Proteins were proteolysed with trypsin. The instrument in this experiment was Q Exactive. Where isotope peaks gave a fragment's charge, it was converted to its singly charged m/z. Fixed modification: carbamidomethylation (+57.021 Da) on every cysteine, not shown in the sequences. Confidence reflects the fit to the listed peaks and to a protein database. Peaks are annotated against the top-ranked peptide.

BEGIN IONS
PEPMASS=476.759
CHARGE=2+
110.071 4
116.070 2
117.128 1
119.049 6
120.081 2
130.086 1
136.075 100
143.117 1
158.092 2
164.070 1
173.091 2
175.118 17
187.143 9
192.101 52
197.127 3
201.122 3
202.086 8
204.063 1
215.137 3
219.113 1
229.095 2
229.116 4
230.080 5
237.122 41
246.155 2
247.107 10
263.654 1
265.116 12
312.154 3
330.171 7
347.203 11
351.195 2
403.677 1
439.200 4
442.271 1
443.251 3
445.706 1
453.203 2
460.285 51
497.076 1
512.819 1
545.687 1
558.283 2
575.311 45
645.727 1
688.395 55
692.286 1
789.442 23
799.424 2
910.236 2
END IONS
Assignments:
ion	m/z
y1	175.118
y2	246.155
y3	347.203
y4	460.285
y5	575.311
y6	688.395
y7	789.442
b2	265.116
y1-NH3	158.092
y4-H2O	442.271
y5-NH3	558.283
b2-H2O	247.107
a2	237.122
internal TA	173.091
internal TI-CO	187.143
internal TI-H2O	197.127
internal ID-CO	201.122
internal TI	215.137
internal ID	229.116
internal TIDL	443.251
Y immonium	136.075
Peptide matches:
1. YTIDLTAR - 99%
Monoisotopic mass: 951.5025 Da | Matched intensity: 77% | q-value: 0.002 | Observed mass: 951.503 Da | Order not shown by the fragments: none